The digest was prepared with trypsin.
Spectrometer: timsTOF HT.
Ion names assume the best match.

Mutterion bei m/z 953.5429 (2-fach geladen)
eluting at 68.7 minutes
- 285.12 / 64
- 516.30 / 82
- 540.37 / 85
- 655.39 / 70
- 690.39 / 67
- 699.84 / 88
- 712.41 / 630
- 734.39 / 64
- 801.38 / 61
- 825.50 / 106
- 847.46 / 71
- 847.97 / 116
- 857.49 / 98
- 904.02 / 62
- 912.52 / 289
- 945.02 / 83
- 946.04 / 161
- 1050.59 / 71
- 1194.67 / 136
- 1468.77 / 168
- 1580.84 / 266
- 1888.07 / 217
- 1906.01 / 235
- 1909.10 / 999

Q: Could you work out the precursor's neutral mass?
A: 1905.071 Da, from (m/z − 1.00728) × 2.

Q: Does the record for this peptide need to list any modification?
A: None to report.

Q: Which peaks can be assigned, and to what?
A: 516.30: y4; 712.41: y6 +PV; 825.50: y7 +I; 912.52: y8 +S; 734.39: y13^2; 1580.84: y14 +L; 847.46: y15^2 +L; 904.02: y16^2 +L; 540.37: b5; 655.39: b6 +D; 857.49: b8 +TT; 1194.67: b11 +HSI; 945.02: parent-17^2

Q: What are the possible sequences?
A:
1. VLLLTDTTHSIPVQVNR - 0.99

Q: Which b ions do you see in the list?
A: b5, b6, b8 and b11.

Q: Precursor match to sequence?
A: The error is +1.5 ppm relative to the theoretical m/z of 953.5415.